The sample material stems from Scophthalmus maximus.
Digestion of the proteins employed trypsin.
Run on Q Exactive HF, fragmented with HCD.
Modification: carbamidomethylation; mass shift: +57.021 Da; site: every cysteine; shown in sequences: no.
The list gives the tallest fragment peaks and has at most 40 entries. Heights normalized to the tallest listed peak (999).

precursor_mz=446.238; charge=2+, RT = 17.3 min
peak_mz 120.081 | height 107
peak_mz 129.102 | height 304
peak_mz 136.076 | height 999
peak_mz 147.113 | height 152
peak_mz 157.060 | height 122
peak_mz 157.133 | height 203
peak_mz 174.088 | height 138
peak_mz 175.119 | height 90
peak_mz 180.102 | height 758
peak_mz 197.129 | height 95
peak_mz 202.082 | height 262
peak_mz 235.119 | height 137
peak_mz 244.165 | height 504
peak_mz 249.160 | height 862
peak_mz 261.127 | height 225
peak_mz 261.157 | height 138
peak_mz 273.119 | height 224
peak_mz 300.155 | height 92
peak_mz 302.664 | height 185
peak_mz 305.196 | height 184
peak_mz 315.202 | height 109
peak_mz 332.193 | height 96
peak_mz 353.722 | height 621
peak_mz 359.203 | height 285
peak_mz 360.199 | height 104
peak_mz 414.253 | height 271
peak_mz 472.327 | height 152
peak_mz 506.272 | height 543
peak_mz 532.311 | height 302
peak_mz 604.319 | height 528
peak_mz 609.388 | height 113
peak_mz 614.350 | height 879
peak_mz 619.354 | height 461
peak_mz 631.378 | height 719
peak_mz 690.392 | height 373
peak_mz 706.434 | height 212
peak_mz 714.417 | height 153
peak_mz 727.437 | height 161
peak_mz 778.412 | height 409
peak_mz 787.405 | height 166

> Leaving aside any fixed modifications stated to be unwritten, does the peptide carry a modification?
Modifications to report: none.

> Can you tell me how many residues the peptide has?
Number of residues: 8.

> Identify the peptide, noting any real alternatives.
NSAIFPSR
Estimated probability: 0.99

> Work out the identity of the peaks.
immonium F = 120.081 | a2 = 174.088 | y1 = 175.119 | b2 = 202.082 | b3 = 273.119 | y3 = 359.203 | y4 = 506.272 | y5 = 619.354 | y6 = 690.392

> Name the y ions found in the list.
y1, y3, y4, y5 and y6.

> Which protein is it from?
Putative sorting and assembly machinery component 50-like B-like isoform 2 (samm50l, A0A2U9B273), residues 269 to 276 (not unique: other genes encoding it, 1).